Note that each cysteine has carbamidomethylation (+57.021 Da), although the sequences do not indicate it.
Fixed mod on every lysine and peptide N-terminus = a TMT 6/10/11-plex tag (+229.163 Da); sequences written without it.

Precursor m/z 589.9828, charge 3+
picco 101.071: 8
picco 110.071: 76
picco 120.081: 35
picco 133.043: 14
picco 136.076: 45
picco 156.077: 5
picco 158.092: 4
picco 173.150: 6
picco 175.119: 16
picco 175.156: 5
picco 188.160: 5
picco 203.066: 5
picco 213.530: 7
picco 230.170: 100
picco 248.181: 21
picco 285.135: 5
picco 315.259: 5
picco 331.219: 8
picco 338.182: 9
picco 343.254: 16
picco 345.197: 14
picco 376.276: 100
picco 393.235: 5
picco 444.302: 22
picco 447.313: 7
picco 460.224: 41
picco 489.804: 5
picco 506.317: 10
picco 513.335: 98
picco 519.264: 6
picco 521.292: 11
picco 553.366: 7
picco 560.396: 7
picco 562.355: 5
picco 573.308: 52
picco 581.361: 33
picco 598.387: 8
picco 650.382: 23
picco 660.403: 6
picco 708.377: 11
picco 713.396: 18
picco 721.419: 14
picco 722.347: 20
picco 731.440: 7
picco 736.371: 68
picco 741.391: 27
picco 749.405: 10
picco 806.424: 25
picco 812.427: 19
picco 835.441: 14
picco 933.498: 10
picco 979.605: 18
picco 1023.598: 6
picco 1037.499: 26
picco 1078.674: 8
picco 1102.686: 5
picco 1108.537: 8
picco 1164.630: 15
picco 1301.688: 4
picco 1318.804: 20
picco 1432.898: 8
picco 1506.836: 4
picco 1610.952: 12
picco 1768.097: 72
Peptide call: DDLYVSDAFHK [0.99]
Modifications: only the fixed ones
Elemental formula: C75[13C]8H124N16[15N]2O24
Calculated mass: 1766.9245 Da
Bonds covered: 9 of 10
Protein match: Antithrombin-III (SERPINC1, P01008)
Precursor neutral mass: 1766.927 Da
Order not fixed by the main ion series: S6-D7
Matched peaks:
- 230.170: tag ion
- 376.276: y1
- 513.335: y2
- 110.071: immonium H
- 736.371: b4
- 573.308: b3
- 136.076: immonium Y
- 460.224: b2
- 120.081: immonium F
- 1037.499: b7
- 345.197: b1
- 835.441: b5
- 708.377: a4
- 933.498: y6
- 1108.537: b8
- 731.440: y4
- 660.403: y3
- 285.135: int(FH)
- 203.066: int(SD)

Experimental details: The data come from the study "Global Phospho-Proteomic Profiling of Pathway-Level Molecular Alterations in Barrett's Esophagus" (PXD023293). organism=Homo sapiens. Sample conditions: material: esophageal biopsy; multiplexed: Barrett's esophagus, paired adjacent normal and non-Barrett's control biopsies. The digesting enzyme was trypsin. Run on Q Exactive HF-X. Multiply charged fragments may be listed at their singly charged m/z, since the data were charge-deconvoluted.